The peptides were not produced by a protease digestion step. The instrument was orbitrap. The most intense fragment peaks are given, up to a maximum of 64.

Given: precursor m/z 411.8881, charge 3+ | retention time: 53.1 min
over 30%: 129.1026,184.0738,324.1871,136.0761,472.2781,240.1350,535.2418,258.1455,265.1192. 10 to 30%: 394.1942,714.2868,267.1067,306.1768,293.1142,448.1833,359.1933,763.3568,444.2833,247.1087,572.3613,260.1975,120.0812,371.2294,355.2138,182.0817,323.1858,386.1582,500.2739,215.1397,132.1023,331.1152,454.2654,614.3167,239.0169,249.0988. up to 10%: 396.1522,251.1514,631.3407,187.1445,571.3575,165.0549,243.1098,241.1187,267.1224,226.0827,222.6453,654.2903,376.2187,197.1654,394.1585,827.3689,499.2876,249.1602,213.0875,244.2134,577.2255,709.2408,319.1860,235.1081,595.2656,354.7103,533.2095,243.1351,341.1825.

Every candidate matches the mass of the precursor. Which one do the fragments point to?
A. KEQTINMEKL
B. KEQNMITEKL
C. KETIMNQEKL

The answer is C, KETIMNQEKL.

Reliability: firm
Peaks accounted for:
m/z 132.1023: y1 +L
m/z 260.1975: y2 +K
m/z 631.3407: y5 +NQE
m/z 258.1455: b2 +KE
m/z 359.1933: b3 +T
m/z 472.2781: b4 +I
m/z 371.2294: y3-H2O
m/z 499.2876: y4-H2O
m/z 500.2739: y4-NH3
m/z 614.3167: y5-NH3
m/z 240.1350: b2-H2O
m/z 241.1187: b2-NH3
m/z 341.1825: b3-H2O
m/z 454.2654: b4-H2O
m/z 444.2833: a4